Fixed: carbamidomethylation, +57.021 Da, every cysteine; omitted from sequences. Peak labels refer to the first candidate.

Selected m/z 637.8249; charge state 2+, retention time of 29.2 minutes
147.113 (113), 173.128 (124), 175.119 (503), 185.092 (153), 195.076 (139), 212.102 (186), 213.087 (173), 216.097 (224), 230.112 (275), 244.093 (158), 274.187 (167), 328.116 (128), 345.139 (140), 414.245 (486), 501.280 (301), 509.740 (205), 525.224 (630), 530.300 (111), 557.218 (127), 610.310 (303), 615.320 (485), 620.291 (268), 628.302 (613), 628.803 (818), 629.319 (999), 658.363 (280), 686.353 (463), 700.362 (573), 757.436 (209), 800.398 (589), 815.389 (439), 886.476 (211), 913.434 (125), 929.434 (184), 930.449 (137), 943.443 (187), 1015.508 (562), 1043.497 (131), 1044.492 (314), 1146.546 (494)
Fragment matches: 175.119 is y(1)+, 274.187 is y(2)+, 530.300 is y(5)+, 658.363 is y(6)+, 757.436 is y(7)+, 886.476 is y(8)+, 1015.508 is y(9)+, 1146.546 is y(10)+, 629.319 is prec-NH3++
Interpretation: KMEEVQAANVR
Confidence: 99%
Intensity explained: 28% | Bonds covered: 8 of 10 | Stretches of unproven order: A7-N9
Another precursor seems to contribute: QTTQDAPEEVR, 2+, precursor 637.30. Ions: 230.112 is b(2)+, 700.362 is y(6)+, 815.389 is y(7)+, 943.443 is y(8)+, 1044.492 is y(9)+

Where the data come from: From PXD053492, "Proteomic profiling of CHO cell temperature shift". The biological material was derived from Cricetulus griseus. The sample: strain: CHO-K1 (monoclonal antibody producing); material: cells; medium: SFM-II; treatment: 37 °C (no shift). Proteins were digested with trypsin. Acquisition details: instrument Orbitrap Eclipse, fragmentation HCD.